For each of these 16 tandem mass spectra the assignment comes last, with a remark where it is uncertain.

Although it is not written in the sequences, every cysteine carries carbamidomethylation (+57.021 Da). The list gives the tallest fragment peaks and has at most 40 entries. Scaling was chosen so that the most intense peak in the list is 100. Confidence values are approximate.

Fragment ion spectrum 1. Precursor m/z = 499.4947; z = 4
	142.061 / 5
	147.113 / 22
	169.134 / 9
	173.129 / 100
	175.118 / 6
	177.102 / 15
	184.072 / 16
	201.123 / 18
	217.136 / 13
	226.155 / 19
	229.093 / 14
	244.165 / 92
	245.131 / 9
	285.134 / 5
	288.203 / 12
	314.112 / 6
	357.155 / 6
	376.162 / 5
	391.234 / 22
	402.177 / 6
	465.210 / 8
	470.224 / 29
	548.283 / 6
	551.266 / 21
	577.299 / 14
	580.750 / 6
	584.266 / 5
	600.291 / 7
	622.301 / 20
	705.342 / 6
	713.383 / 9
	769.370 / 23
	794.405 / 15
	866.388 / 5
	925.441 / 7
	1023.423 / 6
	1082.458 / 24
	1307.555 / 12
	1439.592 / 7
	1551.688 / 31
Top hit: SIIMFHACAHNPTGVDPK, 90%
Intensity explained: 44%
Backbone bonds with an ion: 4 of 17
What each peak is: 147.113 y_1; 173.129 a_2; 201.123 b_2; 226.155 y_2-H2O; 244.165 y_2; 470.224 internal PTGVD; 713.383 y_7

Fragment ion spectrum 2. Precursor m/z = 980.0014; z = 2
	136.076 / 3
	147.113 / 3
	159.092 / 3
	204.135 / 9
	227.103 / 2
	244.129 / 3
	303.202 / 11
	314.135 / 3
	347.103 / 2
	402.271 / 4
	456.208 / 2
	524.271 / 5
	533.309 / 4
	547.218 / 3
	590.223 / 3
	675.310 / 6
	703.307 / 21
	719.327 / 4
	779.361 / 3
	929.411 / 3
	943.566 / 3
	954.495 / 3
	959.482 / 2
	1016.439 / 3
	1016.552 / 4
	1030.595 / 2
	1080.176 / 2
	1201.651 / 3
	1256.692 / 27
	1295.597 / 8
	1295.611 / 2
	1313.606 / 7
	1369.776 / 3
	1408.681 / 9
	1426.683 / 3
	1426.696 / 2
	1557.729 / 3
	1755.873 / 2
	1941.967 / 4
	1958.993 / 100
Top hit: KDGCELPESPISIMVVGK, 99%
Intensity explained: 86%
Backbone bonds with an ion: 11 of 17
What each peak is: 147.113 y_1; 204.135 y_2; 227.103 b_2-NH3; 244.129 b_2; 303.202 y_3; 314.135 internal PES; 347.103 internal GCE; 402.271 y_4; 524.271 internal PESPI; 533.309 y_5; 590.223 b_5; 675.310 a_6; 703.307 b_6; 779.361 b_14++; 929.411 b_8; 943.566 y_9; 1016.439 b_9; 1030.595 y_10; 1256.692 y_12; 1295.597 b_12-H2O; 1313.606 b_12; 1369.776 y_13; 1408.681 b_13-H2O; 1426.683 b_13; 1557.729 b_14; 1755.873 b_16; 1958.993 precursor

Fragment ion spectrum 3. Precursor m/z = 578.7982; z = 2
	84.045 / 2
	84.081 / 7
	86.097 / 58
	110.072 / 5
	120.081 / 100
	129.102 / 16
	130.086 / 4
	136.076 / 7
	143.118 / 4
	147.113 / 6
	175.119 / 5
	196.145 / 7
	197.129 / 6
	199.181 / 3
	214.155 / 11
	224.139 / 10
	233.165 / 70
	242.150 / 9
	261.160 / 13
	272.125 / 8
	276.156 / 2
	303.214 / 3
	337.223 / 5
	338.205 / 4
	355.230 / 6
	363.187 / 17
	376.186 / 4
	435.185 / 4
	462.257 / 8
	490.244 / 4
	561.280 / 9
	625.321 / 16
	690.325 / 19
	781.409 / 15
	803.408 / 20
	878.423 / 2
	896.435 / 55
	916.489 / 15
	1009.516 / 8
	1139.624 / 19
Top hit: FLDGVYVSEK, 99%
Intensity explained: 72%
Backbone bonds with an ion: 8 of 9
What each peak is: 84.045 imm. E-H2O; 84.081 imm. K-NH3; 86.097 imm. L/I; 120.081 imm. F; 129.102 y_1-H2O; 130.086 y_1-NH3; 136.076 imm. Y; 147.113 y_1; 233.165 a_2; 261.160 b_2; 272.125 internal DGV; 276.156 y_2; 363.187 y_3; 376.186 b_3; 435.185 internal DGVY; 462.257 y_4; 625.321 y_5; 781.409 y_7; 878.423 y_8-H2O; 896.435 y_8; 1009.516 y_9

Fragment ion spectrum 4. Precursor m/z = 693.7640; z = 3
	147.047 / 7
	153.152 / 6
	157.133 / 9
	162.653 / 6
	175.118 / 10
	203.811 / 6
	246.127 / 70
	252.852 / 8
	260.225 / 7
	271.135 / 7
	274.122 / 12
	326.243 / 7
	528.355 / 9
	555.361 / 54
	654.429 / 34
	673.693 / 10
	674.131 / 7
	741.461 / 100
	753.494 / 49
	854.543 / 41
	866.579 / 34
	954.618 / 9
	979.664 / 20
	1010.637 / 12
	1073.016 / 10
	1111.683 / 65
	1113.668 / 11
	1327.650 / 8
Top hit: MQLGIVPYVVLLVVPILGR, 90%
Intensity explained: 33%
Backbone bonds with an ion: 6 of 18
What each peak is: 175.118 y_1; 326.243 internal VLL; 555.361 y_5; 654.429 y_6; 753.494 y_7; 866.579 y_8; 979.664 y_9

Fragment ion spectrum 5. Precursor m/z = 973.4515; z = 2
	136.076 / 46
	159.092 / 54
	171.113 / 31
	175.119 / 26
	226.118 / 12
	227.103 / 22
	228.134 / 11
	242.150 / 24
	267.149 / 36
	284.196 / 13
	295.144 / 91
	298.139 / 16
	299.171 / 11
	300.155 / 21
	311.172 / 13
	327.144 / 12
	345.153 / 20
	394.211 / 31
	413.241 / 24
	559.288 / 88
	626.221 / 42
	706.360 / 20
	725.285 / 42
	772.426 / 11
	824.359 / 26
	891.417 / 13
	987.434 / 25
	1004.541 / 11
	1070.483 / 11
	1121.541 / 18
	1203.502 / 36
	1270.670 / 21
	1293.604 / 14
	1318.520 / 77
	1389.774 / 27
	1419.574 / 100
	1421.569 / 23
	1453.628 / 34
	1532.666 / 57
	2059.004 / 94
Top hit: FFVVCGDMVNAFPWEK, 90%
Intensity explained: 31%
Backbone bonds with an ion: 7 of 15
What each peak is: 159.092 imm. W; 267.149 a_2; 295.144 b_2; 394.211 b_3; 559.288 y_4; 706.360 y_5; 891.417 y_15-NH3++; 1121.541 y_9; 1293.604 y_11; 1453.628 y_12
Probably co-isolated: IGIELTDSEYVVCCMR (2+), giving 171.113 b_2; 175.119 y_1; 284.196 b_3; 413.241 b_4; 626.221 y_4; 725.285 y_5; 824.359 y_6; 1203.502 y_9; 1318.520 y_10; 1419.574 y_11; 1532.666 y_12

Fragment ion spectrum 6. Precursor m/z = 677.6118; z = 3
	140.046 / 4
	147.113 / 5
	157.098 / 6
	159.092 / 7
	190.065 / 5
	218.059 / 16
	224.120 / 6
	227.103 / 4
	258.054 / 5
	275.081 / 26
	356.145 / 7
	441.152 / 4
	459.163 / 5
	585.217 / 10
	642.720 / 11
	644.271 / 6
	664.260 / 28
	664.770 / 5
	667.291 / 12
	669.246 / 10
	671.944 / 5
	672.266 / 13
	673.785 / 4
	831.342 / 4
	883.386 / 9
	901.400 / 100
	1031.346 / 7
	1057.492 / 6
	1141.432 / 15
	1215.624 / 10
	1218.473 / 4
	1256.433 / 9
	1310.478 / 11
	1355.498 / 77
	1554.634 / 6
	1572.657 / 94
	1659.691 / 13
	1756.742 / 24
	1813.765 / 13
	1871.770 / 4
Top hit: CGGPSPEECGVPHTCCVK, 99%
Intensity explained: 62%
Backbone bonds with an ion: 10 of 17
What each peak is: 147.113 y_1; 157.098 internal GV; 190.065 a_2; 218.059 b_2; 227.103 internal PE; 275.081 b_3; 356.145 internal PEE; 441.152 b_5-H2O; 459.163 b_5; 667.291 y_5; 672.266 internal PEECGV; 673.785 y_11++; 883.386 y_7-H2O; 901.400 y_7; 1031.346 b_10; 1057.492 y_9; 1554.634 y_13-H2O; 1572.657 y_13; 1659.691 y_14; 1756.742 y_15; 1813.765 y_16

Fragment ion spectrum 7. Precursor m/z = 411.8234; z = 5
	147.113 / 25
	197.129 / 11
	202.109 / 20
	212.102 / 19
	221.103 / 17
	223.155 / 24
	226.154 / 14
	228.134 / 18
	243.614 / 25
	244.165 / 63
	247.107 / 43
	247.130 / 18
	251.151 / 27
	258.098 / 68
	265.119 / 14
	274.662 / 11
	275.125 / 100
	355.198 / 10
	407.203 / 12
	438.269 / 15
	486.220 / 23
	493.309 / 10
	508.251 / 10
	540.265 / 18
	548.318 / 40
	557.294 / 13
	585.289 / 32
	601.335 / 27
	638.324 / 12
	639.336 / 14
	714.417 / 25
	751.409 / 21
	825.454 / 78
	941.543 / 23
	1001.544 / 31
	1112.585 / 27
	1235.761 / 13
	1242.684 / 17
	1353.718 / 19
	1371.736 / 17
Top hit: HHPNVVELQHILHQEPK, 99%
Intensity explained: 55%
Backbone bonds with an ion: 10 of 16
What each peak is: 147.113 y_1; 212.102 internal PN; 223.155 internal HI-CO; 226.154 y_2-H2O; 243.614 b_4++; 244.165 y_2; 247.130 a_2; 251.151 internal HI; 275.125 b_2; 355.198 y_3-H2O; 407.203 b_7++; 486.220 b_4; 508.251 internal ELQH; 557.294 a_5; 585.289 b_5; 638.324 y_5; 751.409 y_6; 1001.544 y_8; 1112.585 y_9-NH3; 1242.684 y_10; 1353.718 y_11-H2O; 1371.736 y_11

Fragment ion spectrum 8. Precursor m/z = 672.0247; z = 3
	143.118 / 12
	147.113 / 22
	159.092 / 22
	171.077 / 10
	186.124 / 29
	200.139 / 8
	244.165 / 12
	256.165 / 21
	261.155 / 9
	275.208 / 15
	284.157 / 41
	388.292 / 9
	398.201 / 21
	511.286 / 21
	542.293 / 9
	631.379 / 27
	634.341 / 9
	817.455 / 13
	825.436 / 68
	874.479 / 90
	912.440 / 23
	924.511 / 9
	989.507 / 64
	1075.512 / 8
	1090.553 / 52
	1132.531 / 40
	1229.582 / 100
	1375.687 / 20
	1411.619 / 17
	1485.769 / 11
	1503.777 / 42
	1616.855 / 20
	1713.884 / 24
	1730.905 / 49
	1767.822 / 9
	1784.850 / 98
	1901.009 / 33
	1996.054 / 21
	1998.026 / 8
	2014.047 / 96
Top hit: [Acetyl]-AGLNIKGEVTDGWNEIKK, 99%
Intensity explained: 69%
Backbone bonds with an ion: 15 of 17
What each peak is: 147.113 y_1; 159.092 imm. W; 171.077 b_2; 186.124 internal KG; 256.165 a_3; 275.208 y_2; 284.157 b_3; 388.292 y_3; 398.201 b_4; 511.286 b_5; 631.379 y_5; 634.341 y_17+++; 817.455 y_6; 825.436 b_8; 874.479 y_7; 924.511 b_9; 989.507 y_8; 1090.553 y_9; 1375.687 y_12; 1485.769 y_13-H2O; 1503.777 y_13; 1616.855 y_14; 1713.884 y_15-NH3; 1730.905 y_15; 1901.009 y_17; 2014.047 precursor

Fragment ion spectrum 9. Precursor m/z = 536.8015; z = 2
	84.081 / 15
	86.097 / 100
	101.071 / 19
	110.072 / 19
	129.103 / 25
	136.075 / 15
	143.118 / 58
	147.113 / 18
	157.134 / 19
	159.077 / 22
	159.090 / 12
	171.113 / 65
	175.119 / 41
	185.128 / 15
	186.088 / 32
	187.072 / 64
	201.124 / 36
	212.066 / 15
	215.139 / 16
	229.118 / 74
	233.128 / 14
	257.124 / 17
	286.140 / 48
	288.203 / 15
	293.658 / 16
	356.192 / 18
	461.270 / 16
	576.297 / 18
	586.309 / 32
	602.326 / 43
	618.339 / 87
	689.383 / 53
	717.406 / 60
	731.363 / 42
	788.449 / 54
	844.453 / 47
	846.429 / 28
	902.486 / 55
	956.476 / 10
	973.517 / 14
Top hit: VAGQVGCLLR, 99%
Intensity explained: 40%
Backbone bonds with an ion: 6 of 9
What each peak is: 86.097 imm. L/I; 101.071 imm. Q; 143.118 a_2; 171.113 b_2; 175.119 y_1; 257.124 internal AGQ; 288.203 y_2; 356.192 b_4; 618.339 y_5; 717.406 y_6; 902.486 y_8; 973.517 y_9

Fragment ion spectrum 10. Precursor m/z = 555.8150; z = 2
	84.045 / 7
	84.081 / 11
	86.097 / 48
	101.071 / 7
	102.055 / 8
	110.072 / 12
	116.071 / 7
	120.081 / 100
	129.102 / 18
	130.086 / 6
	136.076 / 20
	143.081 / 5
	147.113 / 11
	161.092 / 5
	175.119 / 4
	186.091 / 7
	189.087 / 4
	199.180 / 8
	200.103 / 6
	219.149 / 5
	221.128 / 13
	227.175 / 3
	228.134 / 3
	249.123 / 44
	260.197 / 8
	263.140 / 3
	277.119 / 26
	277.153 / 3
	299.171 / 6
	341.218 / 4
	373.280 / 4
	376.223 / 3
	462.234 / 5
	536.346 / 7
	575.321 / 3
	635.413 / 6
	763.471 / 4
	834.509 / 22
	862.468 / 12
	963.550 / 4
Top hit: FEAQVYILK, 99%
Intensity explained: 83%
Backbone bonds with an ion: 8 of 8
What each peak is: 84.045 imm. E-H2O; 84.081 imm. K-NH3; 86.097 imm. L/I; 101.071 imm. Q; 102.055 imm. E; 120.081 imm. F; 129.102 y_1-H2O; 130.086 y_1-NH3; 136.076 imm. Y; 147.113 y_1; 199.180 internal IL-CO; 200.103 internal AQ; 227.175 internal IL; 228.134 internal QV; 249.123 a_2; 260.197 y_2; 263.140 internal VY; 277.119 b_2; 277.153 internal YI; 299.171 internal AQV; 373.280 y_3; 376.223 internal VYI; 462.234 internal AQVY; 536.346 y_4; 635.413 y_5; 763.471 y_6; 834.509 y_7; 963.550 y_8

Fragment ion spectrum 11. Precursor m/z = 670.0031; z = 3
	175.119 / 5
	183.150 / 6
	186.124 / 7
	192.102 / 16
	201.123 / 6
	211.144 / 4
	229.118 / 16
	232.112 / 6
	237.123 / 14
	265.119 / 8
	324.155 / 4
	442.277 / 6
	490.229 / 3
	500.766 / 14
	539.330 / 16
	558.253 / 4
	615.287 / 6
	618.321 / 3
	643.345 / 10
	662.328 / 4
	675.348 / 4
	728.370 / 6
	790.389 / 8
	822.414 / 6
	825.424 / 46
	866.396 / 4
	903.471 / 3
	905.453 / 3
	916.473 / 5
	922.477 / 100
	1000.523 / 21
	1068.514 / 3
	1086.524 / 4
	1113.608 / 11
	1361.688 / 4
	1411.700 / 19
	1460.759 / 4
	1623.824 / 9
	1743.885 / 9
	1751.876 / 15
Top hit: YTFGKPGSFTPPLNYYR, 90%
Intensity explained: 55%
Backbone bonds with an ion: 7 of 16
What each peak is: 175.119 y_1; 183.150 internal PL-CO; 186.124 internal GK; 211.144 internal PL; 237.123 a_2; 265.119 b_2; 490.229 internal PGSFT; 615.287 y_4; 728.370 y_5; 825.424 y_6; 905.453 y_7-NH3; 922.477 y_7; 1068.514 b_10-H2O; 1086.524 b_10; 1411.700 y_12; 1743.885 y_15

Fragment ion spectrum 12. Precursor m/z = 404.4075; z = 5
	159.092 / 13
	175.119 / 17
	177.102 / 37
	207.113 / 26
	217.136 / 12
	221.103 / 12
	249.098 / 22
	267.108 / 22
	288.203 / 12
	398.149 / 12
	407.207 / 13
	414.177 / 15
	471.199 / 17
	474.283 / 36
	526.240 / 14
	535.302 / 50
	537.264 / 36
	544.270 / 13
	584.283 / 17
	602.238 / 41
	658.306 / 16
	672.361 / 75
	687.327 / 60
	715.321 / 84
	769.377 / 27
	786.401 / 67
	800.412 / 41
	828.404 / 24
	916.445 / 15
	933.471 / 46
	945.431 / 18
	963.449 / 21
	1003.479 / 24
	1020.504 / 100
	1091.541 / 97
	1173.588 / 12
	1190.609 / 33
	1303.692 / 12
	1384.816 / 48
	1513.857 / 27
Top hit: no reliable match

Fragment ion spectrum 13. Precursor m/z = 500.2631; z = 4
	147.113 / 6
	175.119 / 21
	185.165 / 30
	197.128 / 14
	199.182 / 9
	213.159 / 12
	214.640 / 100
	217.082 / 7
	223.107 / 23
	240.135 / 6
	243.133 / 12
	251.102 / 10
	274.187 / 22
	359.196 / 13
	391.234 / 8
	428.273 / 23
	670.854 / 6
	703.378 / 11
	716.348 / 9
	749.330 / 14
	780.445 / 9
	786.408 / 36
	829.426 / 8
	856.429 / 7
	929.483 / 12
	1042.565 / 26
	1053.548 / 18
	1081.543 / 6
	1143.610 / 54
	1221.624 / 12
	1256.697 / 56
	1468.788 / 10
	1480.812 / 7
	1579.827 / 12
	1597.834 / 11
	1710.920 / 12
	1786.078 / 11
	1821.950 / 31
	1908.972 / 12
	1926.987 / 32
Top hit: ASELEKELQQGHEKPFK, 90%
Intensity explained: 20%
Backbone bonds with an ion: 7 of 16
What each peak is: 147.113 y_1; 391.234 y_3; 670.854 y_11++; 1081.543 y_9-NH3; 1468.788 y_12; 1579.827 y_13-H2O; 1597.834 y_13; 1710.920 y_14; 1821.950 y_15-H2O; 1908.972 y_16-H2O; 1926.987 y_16

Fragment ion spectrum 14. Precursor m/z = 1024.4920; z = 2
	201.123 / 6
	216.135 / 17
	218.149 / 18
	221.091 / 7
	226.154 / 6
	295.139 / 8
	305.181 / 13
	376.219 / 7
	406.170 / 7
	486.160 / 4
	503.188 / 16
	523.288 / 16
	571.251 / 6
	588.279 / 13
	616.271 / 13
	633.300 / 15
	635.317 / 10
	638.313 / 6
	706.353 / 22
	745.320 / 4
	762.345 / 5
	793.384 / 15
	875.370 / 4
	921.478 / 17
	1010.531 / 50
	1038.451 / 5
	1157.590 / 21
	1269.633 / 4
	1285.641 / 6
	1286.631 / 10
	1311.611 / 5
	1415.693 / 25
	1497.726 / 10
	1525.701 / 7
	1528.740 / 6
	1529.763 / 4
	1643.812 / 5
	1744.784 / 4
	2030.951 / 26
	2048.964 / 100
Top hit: YGGQNLEEFPKFDFASKA, 99%
Intensity explained: 56%
Backbone bonds with an ion: 11 of 17
What each peak is: 201.123 y_2-NH3; 216.135 internal SK; 218.149 y_2; 221.091 b_2; 226.154 internal PK; 305.181 y_3; 376.219 y_4; 406.170 b_4; 503.188 b_5-NH3; 523.288 y_5; 616.271 b_6-NH3; 633.300 b_6; 635.317 y_11-NH3++; 638.313 y_6; 706.353 internal PKFDFA; 745.320 b_7-NH3; 762.345 b_7; 1010.531 y_9; 1038.451 b_9; 1157.590 y_10; 1286.631 y_11; 1415.693 y_12; 1525.701 b_13

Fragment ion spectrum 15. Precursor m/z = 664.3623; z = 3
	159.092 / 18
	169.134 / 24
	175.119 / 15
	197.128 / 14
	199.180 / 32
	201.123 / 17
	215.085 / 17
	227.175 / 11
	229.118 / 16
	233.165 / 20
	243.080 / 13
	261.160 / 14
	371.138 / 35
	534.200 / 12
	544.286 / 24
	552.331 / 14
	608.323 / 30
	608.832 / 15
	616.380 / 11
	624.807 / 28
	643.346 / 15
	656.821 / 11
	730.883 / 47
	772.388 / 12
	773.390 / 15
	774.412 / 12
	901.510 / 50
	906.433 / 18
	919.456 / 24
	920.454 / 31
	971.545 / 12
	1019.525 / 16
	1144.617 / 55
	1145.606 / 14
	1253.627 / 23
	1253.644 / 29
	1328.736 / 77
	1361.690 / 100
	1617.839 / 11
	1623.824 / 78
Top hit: FLILQGEVEQISMMKPK, 60%; alternatively PVQWIIPHIVSEEDLSK isolated at M+1, 10%
Another sequence also explains some of the peaks.
What each peak is (first sequence): 233.165 a_2; 261.160 b_2; 1617.839 y_14

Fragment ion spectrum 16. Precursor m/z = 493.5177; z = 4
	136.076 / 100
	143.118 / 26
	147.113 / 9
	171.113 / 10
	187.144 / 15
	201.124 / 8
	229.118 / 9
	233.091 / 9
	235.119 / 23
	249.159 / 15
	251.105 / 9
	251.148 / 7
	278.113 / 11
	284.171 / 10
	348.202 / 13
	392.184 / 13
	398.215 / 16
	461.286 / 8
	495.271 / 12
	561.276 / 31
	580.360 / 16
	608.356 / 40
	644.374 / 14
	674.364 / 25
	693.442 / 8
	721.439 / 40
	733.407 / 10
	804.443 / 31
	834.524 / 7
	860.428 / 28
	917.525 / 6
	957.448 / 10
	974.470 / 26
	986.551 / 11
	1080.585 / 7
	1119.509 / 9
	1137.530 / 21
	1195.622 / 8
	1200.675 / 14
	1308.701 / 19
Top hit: LPHLFLIYNGEIYNHK, 99%
Intensity explained: 67%
Backbone bonds with an ion: 12 of 15
What each peak is: 136.076 imm. Y; 147.113 y_1; 235.119 internal PH; 251.148 internal HL; 278.113 internal YN; 284.171 y_2; 348.202 b_3; 398.215 y_3; 461.286 b_4; 495.271 internal PHLF; 561.276 y_4; 580.360 a_5; 608.356 b_5; 674.364 y_5; 693.442 a_6; 721.439 b_6; 834.524 b_7; 860.428 y_7; 957.448 y_8-NH3; 974.470 y_8; 1119.509 y_9-H2O; 1137.530 y_9

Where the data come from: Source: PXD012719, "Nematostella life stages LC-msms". Taxon: Nematostella vectensis. Protease used: trypsin. The instrument in this experiment was Q Exactive. Fragments with a clear isotope pattern were recalculated as singly charged ions.